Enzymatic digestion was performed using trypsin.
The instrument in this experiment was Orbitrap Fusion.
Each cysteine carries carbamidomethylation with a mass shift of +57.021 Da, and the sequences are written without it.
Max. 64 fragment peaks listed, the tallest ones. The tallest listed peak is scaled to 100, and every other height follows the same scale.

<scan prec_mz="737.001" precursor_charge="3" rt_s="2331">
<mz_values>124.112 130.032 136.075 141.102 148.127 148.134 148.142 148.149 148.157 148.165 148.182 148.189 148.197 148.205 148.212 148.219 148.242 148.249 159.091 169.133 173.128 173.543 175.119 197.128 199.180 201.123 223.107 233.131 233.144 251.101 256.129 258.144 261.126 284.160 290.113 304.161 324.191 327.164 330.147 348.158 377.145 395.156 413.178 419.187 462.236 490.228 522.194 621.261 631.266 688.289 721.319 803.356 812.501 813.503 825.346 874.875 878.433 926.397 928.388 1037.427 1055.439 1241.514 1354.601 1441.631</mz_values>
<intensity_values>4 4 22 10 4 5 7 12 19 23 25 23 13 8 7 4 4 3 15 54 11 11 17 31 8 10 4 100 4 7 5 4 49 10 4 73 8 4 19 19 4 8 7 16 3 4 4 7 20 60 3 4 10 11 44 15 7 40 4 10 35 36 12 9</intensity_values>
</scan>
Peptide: M[+15.9949]LSLGSYSLWETHGPDDER, confident
Modified residues: oxidation on M1
Monoisotopic mass: 2207.9793 Da
Bonds covered: 14 of 18
Neutral mass: 2207.981 Da
Order not fixed by the main ion series: M1-L2, G5-Y7, P15-D16
Peak identities: Imm-Y = 136.075, Imm-W = 159.091, LS-CO internal = 173.128, y1 = 175.119, b2-CH4SO = 197.128, LS internal = 201.123, SY-CO internal = 223.107, a2 = 233.131, SY internal = 251.101, SLG internal = 258.144, b2 = 261.126, b3-CH4SO = 284.160, y2 = 304.161, b3-H2O = 330.147, b3 = 348.158, GSYS internal = 395.156, y7 2+ = 413.178, y3 = 419.187, y10 2+ = 621.261, y5 = 631.266, y6 = 688.289, y12 2+ = 721.319, y7 = 825.346, y15 2+ = 874.875, y8 = 926.397, y9-H2O = 1037.427, y9 = 1055.439, y10 = 1241.514, y11 = 1354.601, y12 = 1441.631